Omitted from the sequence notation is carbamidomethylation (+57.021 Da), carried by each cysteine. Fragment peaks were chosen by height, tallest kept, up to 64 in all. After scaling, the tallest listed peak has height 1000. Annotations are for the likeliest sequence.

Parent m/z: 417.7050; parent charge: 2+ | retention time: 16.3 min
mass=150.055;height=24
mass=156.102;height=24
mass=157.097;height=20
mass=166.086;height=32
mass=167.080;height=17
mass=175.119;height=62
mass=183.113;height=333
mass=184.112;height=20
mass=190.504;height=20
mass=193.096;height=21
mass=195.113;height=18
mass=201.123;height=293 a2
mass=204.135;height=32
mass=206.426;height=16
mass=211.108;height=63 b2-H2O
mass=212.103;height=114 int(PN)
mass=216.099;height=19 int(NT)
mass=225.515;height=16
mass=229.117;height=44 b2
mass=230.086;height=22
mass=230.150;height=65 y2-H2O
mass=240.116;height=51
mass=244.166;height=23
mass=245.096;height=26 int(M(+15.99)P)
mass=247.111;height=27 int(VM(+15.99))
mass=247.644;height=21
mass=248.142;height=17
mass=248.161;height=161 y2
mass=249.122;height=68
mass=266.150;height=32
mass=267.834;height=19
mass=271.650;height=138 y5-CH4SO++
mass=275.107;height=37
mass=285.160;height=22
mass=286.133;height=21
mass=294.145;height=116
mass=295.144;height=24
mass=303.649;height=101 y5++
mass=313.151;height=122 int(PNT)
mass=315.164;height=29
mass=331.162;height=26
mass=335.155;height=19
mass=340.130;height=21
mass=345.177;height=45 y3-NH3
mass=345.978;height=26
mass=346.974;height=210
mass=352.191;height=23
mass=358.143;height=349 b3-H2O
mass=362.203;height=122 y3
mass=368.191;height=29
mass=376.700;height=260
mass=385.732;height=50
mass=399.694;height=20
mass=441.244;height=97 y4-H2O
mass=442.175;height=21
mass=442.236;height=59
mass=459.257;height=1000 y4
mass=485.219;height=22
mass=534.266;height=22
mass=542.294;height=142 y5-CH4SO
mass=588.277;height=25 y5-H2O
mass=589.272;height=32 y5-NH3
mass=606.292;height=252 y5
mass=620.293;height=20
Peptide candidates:
#1 EVM(+15.99)PNTK (0.98)
Mods: oxidation on M3; Calculated mass: 833.3953 Da; Precursor mass error: +0.2 ppm; Matched intensity: 62%; Bonds covered: 4 of 6; From protein: Pyruvate carboxylase c-terminal domain (pycA, O67484); Location: 94-100; Residues the ladder does not order: E1-V2, T6-K7

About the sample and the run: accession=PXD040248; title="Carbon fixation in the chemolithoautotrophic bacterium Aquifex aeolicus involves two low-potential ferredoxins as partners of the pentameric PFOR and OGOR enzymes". In terms of species, the sample is from Aquifex aeolicus. Sample conditions: strain: VF5; material: cells; medium: SME mineral medium with thiosulfate under H2/CO2; time: late exponential phase; extract: total protein extract (5% SDS), S-Trap digestion. The protease here was trypsin. Spectra were acquired by HCD fragmentation; the instrument was Q Exactive.